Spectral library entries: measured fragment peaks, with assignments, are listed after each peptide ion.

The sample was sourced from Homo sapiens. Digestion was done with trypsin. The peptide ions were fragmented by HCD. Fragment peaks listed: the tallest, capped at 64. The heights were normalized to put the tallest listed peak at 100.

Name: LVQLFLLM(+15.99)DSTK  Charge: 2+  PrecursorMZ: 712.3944
120.081/16 (Imm-F);
129.102/21 (y1-H2O);
130.086/3 (y1-NH3);
136.075/3;
143.117/4;
147.113/7 (y1);
185.165/76 (a2);
196.144/5;
197.129/9;
199.180/3 (int. LL-CO);
213.159/43 (b2);
214.154/23 (int. QL-CO);
224.139/6;
225.123/5;
227.174/3 (int. LL);
228.134/15 (int. VQ);
233.165/6 (int. LF-CO);
242.149/22 (int. QL);
248.160/6 (y2);
261.159/9 (int. LF);
292.166/3;
335.192/15 (y3);
341.218/100 (b3);
355.233/3;
369.211/6;
371.195/6;
372.190/14;
374.244/9 (int. LFL);
389.218/12 (int. QLF);
409.280/3;
418.268/3;
426.308/5 (a4);
443.265/3;
450.220/19 (y4);
454.302/16 (b4);
457.282/7;
484.282/4;
485.275/15;
488.287/4 (int. VQLF);
489.300/3;
502.300/6 (int. QLFL);
533.258/14 (y5-CH4SO);
565.317/8;
573.376/3 (a5);
597.248/25;
597.332/38;
597.816/26;
601.373/7 (b5);
606.324/3 (y10²⁺);
646.340/23 (y6-CH4SO);
710.338/65 (y6);
714.453/5 (b6);
759.425/24 (y7-CH4SO);
823.422/60 (y7);
906.491/45 (y8-CH4SO);
952.476/5 (y8-H2O);
970.490/97 (y8);
1019.578/27 (y9-CH4SO);
1083.575/50 (y9);
1130.617/10;
1147.637/13 (y10-CH4SO);
1193.623/3 (y10-H2O);
1194.604/16 (y10-NH3);
1211.634/26 (y10)
Match confidence: confident

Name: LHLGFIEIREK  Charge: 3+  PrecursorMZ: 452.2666
102.055/30 (Imm-E);
103.054/4;
110.071/69 (Imm-H);
116.983/3;
120.081/93 (Imm-F);
129.102/21 (y1-H2O);
130.086/18 (y1-NH3);
134.993/4;
136.076/15;
141.101/3;
147.113/23 (y1);
156.020/3;
159.090/3;
166.061/38;
167.019/4;
177.102/10;
178.133/16;
197.128/4;
199.181/4;
215.139/10 (int. IE-CO);
223.156/32 (a2);
233.165/11;
234.124/31;
243.134/4 (int. IE);
251.150/100 (b2);
270.192/4 (int. IR);
270.668/5;
273.174/14 (y4²⁺);
298.356/3;
318.181/11 (int. LGF);
336.166/5;
342.595/3;
361.196/4;
364.233/14 (b3);
394.242/5;
397.219/3;
408.567/4;
414.571/39 (y10³⁺);
415.235/13 (y3-NH3);
417.246/17;
421.256/4 (b4);
432.256/15 (y3);
455.240/18 (int. HLGF);
467.771/6 (y7²⁺);
496.284/24 (y8²⁺);
527.326/3 (y4-H2O);
540.327/17 (b9²⁺);
545.340/52 (y4);
546.351/5;
552.824/17 (y9²⁺);
568.324/32 (b5);
569.319/5;
621.355/6 (y10²⁺);
656.367/21 (y5-H2O);
674.383/70 (y5);
716.408/4;
787.472/27 (y6);
788.464/6;
934.518/11;
991.555/22 (y8);
992.578/9;
1104.631/4 (y9)
Match confidence: fairly confident
Lower-ranked matches: LHLGFIQ(+0.98)IREK, doubtful